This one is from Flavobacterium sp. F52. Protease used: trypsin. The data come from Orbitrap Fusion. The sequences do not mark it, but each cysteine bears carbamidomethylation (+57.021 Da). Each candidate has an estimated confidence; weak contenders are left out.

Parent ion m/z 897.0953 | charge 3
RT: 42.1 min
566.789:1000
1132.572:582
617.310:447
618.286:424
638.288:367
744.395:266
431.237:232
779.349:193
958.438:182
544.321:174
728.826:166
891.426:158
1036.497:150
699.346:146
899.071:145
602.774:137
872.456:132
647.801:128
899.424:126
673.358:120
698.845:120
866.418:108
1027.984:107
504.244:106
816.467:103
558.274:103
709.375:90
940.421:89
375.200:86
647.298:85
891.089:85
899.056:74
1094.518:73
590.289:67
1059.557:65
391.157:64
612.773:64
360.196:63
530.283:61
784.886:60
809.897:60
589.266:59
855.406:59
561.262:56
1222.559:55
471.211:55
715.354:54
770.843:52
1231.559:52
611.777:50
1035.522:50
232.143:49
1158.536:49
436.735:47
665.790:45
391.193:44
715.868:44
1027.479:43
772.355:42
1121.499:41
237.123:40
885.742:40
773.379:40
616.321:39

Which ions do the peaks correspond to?
y10²⁺ at 566.789 | y10 at 1132.572 | y11²⁺ at 617.310 | b5 at 618.286 | y7 at 744.395 | y4 at 431.237 | b8 at 958.438 | y5 at 544.321 | precursor-NH3³⁺ at 891.426 | y18²⁺ at 1036.497 | y12²⁺ isotope at 699.346 | y8 at 872.456 | y6 at 673.358 | y12²⁺ at 698.845 | y15²⁺ at 866.418 | y18-NH3²⁺ at 1027.984 | b4 at 504.244 | y10-NH3²⁺ at 558.274 | b8-H2O at 940.421 | b3 at 375.200 | precursor-H2O³⁺ at 891.089 | a5 at 590.289 | internal FEN at 391.157 | y3 at 360.196 | y14²⁺ at 784.886 | b10 at 1222.559 | b6 at 715.354 | y21²⁺ at 1231.559 | y9 at 1035.522 | y2 at 232.143 | y8²⁺ at 436.735 | y18-H2O²⁺ at 1027.479 | b7 at 772.355 | b9 at 1121.499

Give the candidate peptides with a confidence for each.
NIFENPGWYTAYTPYQAEIAQGR
Est. probability: 99%